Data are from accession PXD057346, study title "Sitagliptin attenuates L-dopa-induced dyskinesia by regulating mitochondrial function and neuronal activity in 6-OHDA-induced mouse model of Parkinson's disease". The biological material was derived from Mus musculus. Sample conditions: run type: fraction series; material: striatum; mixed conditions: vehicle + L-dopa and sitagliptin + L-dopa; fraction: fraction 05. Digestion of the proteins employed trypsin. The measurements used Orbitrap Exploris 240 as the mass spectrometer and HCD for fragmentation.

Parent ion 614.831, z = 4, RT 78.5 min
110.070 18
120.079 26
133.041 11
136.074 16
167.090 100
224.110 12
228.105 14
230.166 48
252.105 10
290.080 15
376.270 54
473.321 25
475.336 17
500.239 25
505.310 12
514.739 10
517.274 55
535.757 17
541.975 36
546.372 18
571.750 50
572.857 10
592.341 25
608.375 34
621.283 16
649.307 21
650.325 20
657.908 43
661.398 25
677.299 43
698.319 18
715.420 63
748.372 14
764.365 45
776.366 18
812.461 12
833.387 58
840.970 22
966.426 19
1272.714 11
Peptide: [+229.1629]-ATDC[+57.0215]VGH[+57.0215]DVATLLRDAVK[+229.1629]
Probability correct: 90%
Molecular formula: C99[13C]8H180N28[15N]2O33S
Matched intensity: 66%
Bonds covered: 12 of 17
Protein: Hexokinase-1 (Hk1, P17710)
Species: Mus musculus
Order taken from the database: A1-D3, T11-R14
Fragment ions: 376.270 is y(1) +K[+229.1629], 475.336 is y(2) +V, 546.372 is y(3) +A, 661.398 is y(4) +D, 572.857 is y(8)^2, 608.375 is y(9)^2 +A, 657.908 is y(10)^2 +V, 715.420 is y(11)^2 +D, 812.461 is y(12)^2 +H[+57.0215], 541.975 is y(12)^3, 840.970 is y(13)^2 +G, 517.274 is b(3) +[+229.1629]-ATD, 677.299 is b(4) +C[+57.0215], 776.366 is b(5) +V, 833.387 is b(6) +G, 571.750 is b(8)^2 +H[+57.0215]D, 621.283 is b(9)^2 +V, 698.319 is b(11)-H2O^2, 649.307 is a(4), 748.372 is a(5), 224.110 is int(GH[+57.0215]-CO), 252.105 is int(GH[+57.0215]), 110.070 is imm(H), 133.041 is imm(C(cam)), 230.166 is tag ion